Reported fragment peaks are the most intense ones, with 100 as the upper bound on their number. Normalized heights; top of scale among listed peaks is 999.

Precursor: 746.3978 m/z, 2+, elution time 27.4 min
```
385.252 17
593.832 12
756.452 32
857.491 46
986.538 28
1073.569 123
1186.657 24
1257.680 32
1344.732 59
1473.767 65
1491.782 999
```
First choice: FSALSETGWKPLR (confidence 99%)
Modified residues: none | Theoretical neutral mass: 1490.7882 Da | Explained intensity: 96% | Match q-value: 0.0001 | Source protein: Uncharacterized protein (PDIGIT_LOCUS12450, A0A9W4UQT6) | Taxon: Periconia digitata | Cleavage: one end was not made by the enzyme | Residues the ladder does not order: G8-K10, P11-R13
Peaks accounted for: 385.252 (y3), 756.452 (y6), 857.491 (y7), 986.538 (y8), 1073.569 (y9), 1186.657 (y10), 593.832 (y10 2+), 1257.680 (y11), 1344.732 (y12), 1491.782 (precursor)

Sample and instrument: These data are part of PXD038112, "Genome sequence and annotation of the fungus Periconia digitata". Organism of origin: Periconia digitata. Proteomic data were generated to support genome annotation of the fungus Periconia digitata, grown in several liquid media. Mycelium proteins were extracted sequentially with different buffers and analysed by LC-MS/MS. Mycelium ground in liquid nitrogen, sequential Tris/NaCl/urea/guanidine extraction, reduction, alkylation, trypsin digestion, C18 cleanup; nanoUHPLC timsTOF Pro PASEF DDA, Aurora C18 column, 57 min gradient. The digest was prepared with trypsin. Spectra from timsTOF Pro.